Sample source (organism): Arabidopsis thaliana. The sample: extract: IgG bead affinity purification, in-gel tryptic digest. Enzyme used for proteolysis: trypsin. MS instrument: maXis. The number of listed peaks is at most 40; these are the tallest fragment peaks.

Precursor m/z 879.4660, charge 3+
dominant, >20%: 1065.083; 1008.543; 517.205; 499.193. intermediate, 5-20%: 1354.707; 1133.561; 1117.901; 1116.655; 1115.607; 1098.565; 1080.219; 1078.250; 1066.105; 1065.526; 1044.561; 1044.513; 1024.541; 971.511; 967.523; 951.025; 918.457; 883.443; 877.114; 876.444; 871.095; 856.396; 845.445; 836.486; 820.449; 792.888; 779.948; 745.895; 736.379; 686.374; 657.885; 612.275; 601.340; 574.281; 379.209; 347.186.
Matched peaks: {"820.449": "y8", "967.523": "y9", "574.281": "b6", "971.511": "b10"}
Call: SATINSILGNQIASIDAFGLSTTSVR
Posterior probability: 0.60